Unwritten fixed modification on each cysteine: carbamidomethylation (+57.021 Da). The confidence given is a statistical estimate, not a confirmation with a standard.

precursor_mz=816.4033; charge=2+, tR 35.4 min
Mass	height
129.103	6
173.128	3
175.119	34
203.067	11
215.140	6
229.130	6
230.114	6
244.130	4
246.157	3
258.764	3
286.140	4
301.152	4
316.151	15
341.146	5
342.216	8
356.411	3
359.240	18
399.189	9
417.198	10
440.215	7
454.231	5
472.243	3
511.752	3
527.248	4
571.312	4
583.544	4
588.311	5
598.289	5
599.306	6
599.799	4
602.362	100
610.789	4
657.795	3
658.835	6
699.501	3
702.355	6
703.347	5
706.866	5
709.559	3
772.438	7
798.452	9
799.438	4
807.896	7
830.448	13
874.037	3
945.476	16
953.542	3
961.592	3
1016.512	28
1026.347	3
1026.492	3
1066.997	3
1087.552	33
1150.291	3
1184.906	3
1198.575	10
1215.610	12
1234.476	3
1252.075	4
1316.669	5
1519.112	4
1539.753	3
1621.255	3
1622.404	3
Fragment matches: y1 +R = 175.12; y3 +AL = 359.24; y5 +ND = 588.31; y6 +N = 702.36; y7 +K = 830.45; y8 +N(+0.98) = 945.48; y9 +A = 1016.51; y10 +A = 1087.55; y11 +Q = 1215.61; y12 +T = 1316.67; y12^2+ = 658.84; b2 +SD = 203.07; b3 +L = 316.15; b4 +T = 417.20; y3-NH3 = 342.22; y11-NH3 = 1198.58; y11-H2O^2+ = 599.31; y11-NH3^2+ = 599.80; y13-NH3^2+ = 706.87; b4-H2O = 399.19; b5-H2O = 527.25; b6-H2O = 598.29; b10-H2O = 1026.49; precursor-NH3^2+ = 807.90; internal LT = 215.14; internal TQ = 230.11; internal N(+0.98)K = 244.13; internal TQA = 301.15
Plausible peptides: {"SDLTQAAN(+0.98)KNNDALR": "98%"}
Modified residues: deamidation on N8
Precursor error: +0.6 ppm
Share of listed intensity explained: 55%
Backbone bonds with an ion: 11 of 14
Protein: Desmin (DES, P17661)
Species: Homo sapiens
Precursor neutral mass: 1630.792 Da
Stretches of unproven order: S1-D2, N11-D12, A13-L14

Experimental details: The sample derives from Homo sapiens. Sample details: clinical group: histologically normal; time: adult; material: prostate; extract: SDS-PAGE gel protein fractionation; method: gel fractionation, LTQ Orbitrap Elite; fraction: 14. The data were collected using HCD fragmentation.